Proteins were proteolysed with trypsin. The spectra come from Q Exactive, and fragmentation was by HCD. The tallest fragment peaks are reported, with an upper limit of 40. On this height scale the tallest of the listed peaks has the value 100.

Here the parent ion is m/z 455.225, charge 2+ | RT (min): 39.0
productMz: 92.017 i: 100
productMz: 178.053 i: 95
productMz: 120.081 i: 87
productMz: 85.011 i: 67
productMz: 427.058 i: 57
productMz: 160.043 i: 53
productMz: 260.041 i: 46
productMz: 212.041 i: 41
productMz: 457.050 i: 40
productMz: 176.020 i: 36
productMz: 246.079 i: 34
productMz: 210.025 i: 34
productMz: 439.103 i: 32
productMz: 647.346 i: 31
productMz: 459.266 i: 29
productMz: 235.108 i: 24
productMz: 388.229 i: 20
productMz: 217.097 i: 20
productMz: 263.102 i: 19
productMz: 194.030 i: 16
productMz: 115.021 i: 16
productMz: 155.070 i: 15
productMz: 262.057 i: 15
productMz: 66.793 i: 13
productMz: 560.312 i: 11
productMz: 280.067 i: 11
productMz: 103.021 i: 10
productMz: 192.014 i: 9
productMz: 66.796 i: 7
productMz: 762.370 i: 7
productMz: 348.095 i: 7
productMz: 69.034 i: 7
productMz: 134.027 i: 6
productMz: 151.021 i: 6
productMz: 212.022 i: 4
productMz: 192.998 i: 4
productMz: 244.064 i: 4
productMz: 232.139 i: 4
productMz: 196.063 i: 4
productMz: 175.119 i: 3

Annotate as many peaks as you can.
y1 +R 175.119 | y2 +G 232.139 | y4 +GV 388.229 | y5 +A 459.266 | y6 +T 560.312 | y7 +S 647.346 | y8 +D 762.370 | b2 +FD 263.102 | a2 235.108 | imm F 120.081

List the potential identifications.
FDSTAGVGR [very high]

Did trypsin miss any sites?
Zero missed sites.

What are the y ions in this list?
y1, y2, y4, y5, y6, y7 and y8.